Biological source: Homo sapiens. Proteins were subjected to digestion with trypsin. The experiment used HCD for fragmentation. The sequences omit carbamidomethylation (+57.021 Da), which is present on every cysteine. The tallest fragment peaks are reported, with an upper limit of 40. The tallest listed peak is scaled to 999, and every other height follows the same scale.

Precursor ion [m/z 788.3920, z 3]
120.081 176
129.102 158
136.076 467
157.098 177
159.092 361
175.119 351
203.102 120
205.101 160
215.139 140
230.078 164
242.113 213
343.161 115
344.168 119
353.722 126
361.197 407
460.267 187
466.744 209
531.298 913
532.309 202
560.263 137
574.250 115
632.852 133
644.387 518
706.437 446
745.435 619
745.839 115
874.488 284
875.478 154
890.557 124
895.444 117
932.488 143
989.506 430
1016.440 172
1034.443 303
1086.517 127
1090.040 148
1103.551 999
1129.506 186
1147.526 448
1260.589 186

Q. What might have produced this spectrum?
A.
- TMNQAHYTSLINDETIAVWR | strong

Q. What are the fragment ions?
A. imm Y at 136.076, imm W at 159.092, y1 at 175.119, a2 at 205.101, int. TI at 215.139, int. ND at 230.078, int. IND at 343.161, y2-NH3 at 344.168, y2 at 361.197, y3 at 460.267, y4 at 531.298, y5 at 644.387, y6 at 745.435, y7 at 874.488, y8 at 989.506, b9-H2O at 1016.440, b9 at 1034.443, y9-NH3 at 1086.517, y9 at 1103.551, b10-H2O at 1129.506, b10 at 1147.526, b11 at 1260.589